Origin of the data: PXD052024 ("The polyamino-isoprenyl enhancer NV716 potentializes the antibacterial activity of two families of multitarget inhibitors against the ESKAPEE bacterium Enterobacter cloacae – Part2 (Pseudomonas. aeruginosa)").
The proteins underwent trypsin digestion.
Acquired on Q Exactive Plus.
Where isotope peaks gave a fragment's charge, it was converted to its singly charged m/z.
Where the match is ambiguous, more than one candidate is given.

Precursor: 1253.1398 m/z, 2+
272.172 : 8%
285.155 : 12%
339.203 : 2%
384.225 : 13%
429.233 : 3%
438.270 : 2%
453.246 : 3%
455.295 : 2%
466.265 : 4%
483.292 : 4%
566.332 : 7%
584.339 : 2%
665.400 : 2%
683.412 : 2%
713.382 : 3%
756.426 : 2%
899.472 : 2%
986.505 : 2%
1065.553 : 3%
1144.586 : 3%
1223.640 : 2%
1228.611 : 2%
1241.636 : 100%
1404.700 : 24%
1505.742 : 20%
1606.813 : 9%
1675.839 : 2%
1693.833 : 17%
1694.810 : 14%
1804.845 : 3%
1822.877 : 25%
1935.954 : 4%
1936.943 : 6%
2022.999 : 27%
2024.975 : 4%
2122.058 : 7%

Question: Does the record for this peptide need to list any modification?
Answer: Modifications to report: none.

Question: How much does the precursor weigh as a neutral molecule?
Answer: Take the m/z, subtract 1.00728, multiply what remains by 2, and you get 2504.265 Da.

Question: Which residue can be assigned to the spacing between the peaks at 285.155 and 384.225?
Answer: With a residue mass of 99.068, valine (V) matches the gap of 99.070.

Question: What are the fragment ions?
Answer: y2 (272.17), y6 (756.43), y8 (986.51), y10 (1144.59), y11 (1241.64), y12 (1404.70), y13 (1505.74), y14 (1606.81), y15 (1693.83), y16 (1822.88), y17 (1935.95), y18 (2023.00), y19 (2122.06), b3 (285.16), b4 (384.23), b5 (483.29), b7 (683.41), b9 (899.47), y11-18 (1223.64), y15-18 (1675.84), y16-18 (1804.85), b5-17 (466.27), b7-18 (665.40), a5 (455.30), int VSLE (429.23), y17 iso1 (1936.94)

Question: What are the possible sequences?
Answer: VGQVVSLESTTYPGTTEEELLPR
Posterior probability: 0.99

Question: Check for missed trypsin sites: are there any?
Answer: Count: 0.

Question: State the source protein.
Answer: UDP-N-acetyl-D-glucosamine 6-dehydrogenase (wbpA, G3XD94), residues 124 to 146.